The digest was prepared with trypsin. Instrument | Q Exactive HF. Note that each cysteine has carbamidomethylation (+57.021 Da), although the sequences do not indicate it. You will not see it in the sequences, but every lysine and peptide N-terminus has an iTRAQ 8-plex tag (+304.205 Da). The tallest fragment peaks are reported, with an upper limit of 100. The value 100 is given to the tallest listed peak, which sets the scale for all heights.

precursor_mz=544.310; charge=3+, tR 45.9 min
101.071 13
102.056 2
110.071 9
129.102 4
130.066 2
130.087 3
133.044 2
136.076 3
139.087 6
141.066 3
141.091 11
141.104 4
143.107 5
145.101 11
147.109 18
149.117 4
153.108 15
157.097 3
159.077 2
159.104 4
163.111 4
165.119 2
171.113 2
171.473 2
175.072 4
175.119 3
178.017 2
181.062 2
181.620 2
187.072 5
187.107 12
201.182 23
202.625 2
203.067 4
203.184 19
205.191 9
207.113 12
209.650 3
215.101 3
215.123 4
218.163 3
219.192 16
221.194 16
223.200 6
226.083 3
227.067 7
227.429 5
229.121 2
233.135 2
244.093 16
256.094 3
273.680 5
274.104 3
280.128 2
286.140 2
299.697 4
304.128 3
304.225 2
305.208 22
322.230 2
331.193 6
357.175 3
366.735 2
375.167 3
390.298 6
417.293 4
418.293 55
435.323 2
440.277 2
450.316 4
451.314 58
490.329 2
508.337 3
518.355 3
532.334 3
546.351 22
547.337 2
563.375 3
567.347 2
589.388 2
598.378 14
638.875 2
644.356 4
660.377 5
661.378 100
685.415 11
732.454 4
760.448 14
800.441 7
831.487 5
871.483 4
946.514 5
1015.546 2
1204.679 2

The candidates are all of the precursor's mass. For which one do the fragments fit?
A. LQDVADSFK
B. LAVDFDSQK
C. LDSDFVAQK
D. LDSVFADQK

LQDVADSFK, choice A.

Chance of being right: 0.99
Fragment assignments: 101.071 imm. Q; 159.077 int(AD-28); 171.113 int(VA); 175.072 int(DS-28); 187.072 int(AD); 187.107 int(DV-28); 203.067 int(DS); 215.101 int(DV); 244.093 int(QD); 274.104 int(ADS); 286.140 int(DVA); 299.697 y2^2; 305.208 tag ion; 390.298 a1; 418.293 b1; 451.314 y1; 518.355 a2; 546.351 b2; 598.378 y2; 644.356 b3-17; 661.378 b3; 685.415 y3; 732.454 a4; 760.448 b4; 800.441 y4; 831.487 b5; 871.483 y5; 946.514 b6; 1015.546 b7-18